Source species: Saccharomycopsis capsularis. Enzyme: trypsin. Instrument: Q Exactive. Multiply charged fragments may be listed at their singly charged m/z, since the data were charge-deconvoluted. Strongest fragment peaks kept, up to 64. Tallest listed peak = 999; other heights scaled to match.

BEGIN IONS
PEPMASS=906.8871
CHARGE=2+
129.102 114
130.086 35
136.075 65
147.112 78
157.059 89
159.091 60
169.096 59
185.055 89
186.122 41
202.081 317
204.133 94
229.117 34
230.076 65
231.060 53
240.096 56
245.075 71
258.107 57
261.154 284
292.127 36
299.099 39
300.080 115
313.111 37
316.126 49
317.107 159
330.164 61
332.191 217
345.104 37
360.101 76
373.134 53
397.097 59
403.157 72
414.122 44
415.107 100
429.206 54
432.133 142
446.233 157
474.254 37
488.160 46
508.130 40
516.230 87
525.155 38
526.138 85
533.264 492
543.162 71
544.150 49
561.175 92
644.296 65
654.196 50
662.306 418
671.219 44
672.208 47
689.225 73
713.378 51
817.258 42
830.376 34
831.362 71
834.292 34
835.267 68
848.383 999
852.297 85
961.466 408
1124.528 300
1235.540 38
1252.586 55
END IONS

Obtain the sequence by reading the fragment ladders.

The precursor sits at m/z 906.8871 with charge 2+, so the neutral mass is 1811.760 Da.

y ions read from the C-terminal end; the starting point is water plus a proton (19.018):
y1 147.112: +128.094 = K
y2 204.133: +57.021 = G
y3 261.154: +57.021 = G
y4 332.191: +71.037 = A
y5 446.233: +114.042 = N
y6 533.264: +87.031 = S
y7 662.306: +129.042 = E
y8 848.383: +186.077 = W
y9 961.466: +113.083 = L/I
y10 1124.528: +163.062 = Y
y11 1252.586: +128.058 = Q
Subtract the last y ion from the whole peptide (MH+): 560.18 = a gap, left open

b ions: N-terminus first, starting mass one proton (1.007):
b2 202.081: +201.074 = possibly N + S (order not shown)
b3 317.107: +115.026 = D
b4 432.133: +115.026 = D
b5 561.175: +129.042 = E
b7 852.297: +291.122 = possibly Q + Y (order not shown)

Sequence with mass gaps: [gap 201.074]DDEQYLWESNAGGK. L = Leu or Ile.

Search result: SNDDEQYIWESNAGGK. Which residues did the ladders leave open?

Gap 201.074 -> SN (201.075)
Its calculated mass is 1811.760 Da, and the precursor gives 1811.760.

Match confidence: confident
What each peak is:
| m/z | ion |
|---|---|
| 147.11 | y1 |
| 204.13 | y2 |
| 261.15 | y3 |
| 332.19 | y4 |
| 446.23 | y5 |
| 533.26 | y6 |
| 662.31 | y7 |
| 848.38 | y8 |
| 961.47 | y9 |
| 1124.53 | y10 |
| 1252.59 | y11 |
| 202.08 | b2 |
| 317.11 | b3 |
| 432.13 | b4 |
| 561.18 | b5 |
| 852.30 | b7 |
| 129.10 | y1-H2O |
| 130.09 | y1-NH3 |
| 186.12 | y2-H2O |
| 429.21 | y5-NH3 |
| 644.30 | y7-H2O |
| 830.38 | y8-H2O |
| 831.36 | y8-NH3 |
| 185.06 | b2-NH3 |
| 299.10 | b3-H2O |
| 300.08 | b3-NH3 |
| 414.12 | b4-H2O |
| 415.11 | b4-NH3 |
| 543.16 | b5-H2O |
| 544.15 | b5-NH3 |
| 671.22 | b6-H2O |
| 672.21 | b6-NH3 |
| 834.29 | b7-H2O |
| 835.27 | b7-NH3 |
| 230.08 | internal ND |
| 231.06 | internal DD |
| 240.10 | internal EQ-H2O |
| 245.08 | internal DE |
| 258.11 | internal EQ |
| 292.13 | internal QY |
| 316.13 | internal WE |
| 345.10 | internal NDD |
| 360.10 | internal DDE |
| 373.13 | internal DEQ |
| 403.16 | internal WES |
| 488.16 | internal DDEQ |
| 136.08 | imm Y |
| 159.09 | imm W |